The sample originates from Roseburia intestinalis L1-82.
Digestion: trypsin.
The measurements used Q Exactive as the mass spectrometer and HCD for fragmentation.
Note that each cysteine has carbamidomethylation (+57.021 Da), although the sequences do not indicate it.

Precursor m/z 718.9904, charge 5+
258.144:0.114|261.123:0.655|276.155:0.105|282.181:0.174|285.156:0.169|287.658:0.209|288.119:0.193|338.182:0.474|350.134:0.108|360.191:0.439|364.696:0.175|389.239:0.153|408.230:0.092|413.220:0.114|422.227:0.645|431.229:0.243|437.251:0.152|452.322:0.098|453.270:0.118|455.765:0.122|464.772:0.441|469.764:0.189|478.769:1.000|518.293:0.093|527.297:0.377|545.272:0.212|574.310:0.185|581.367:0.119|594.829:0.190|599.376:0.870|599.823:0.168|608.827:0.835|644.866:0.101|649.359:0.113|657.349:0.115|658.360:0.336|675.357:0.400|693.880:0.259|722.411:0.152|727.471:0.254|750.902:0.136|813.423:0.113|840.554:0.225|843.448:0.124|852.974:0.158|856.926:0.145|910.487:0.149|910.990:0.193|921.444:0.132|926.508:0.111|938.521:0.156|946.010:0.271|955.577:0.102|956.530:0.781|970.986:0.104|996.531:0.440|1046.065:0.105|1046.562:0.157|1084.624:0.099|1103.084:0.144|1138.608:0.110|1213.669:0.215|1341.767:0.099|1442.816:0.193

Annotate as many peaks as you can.
b7+++: 258.144
int PY: 261.123
y2: 276.155
int PAI: 282.181
int VAN: 285.156
b5++: 287.658
int TAD: 288.119
b3: 338.182
int ADY: 350.134
int PYV: 360.191
y3: 389.239
b8-H2O++: 413.220
b8++: 422.227
int PYVA: 431.229
b4: 437.251
int IKPL: 452.322
int PLLE: 453.270
b9-H2O++: 469.764
b9++: 478.769
b10-H2O++: 518.293
b10++: 527.297
int PYVAN: 545.272
b5: 574.310
y5-H2O: 581.367
y5: 599.376
b11-H2O++: 599.823
b11++: 608.827
b12-H2O++: 649.359
b6-H2O: 657.349
b12++: 658.360
b6: 675.357
b13++: 693.880
y6: 727.471
b14++: 750.902
y7: 840.554
b8: 843.448
y14++: 852.974
y15++: 910.487
y15++ iso1: 910.990
b9-H2O: 938.521
y16++: 946.010
y8: 955.577
b9: 956.530
y17++: 996.531
y18++: 1046.065
y18++ iso1: 1046.562
y9: 1084.624
y19++: 1103.084
y20++: 1138.608
y10: 1213.669
y11: 1341.767
y12: 1442.816

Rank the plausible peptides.
#1 HVTVHTPAIPYVANVTADYVTKEEDIKPLLEK: 0.99

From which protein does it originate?
Malonyl CoA-acyl carrier protein transacylase (fabD, A0AAQ2U903), residues 242 to 273.

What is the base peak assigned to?
m/z 478.769 corresponds to b9++, i.e. the first 9 residues (HVTVHTPAI), charge 2+.

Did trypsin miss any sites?
The count is 1, after K22.

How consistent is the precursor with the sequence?
Theoretical m/z 718.9879; mass error +3.5 ppm.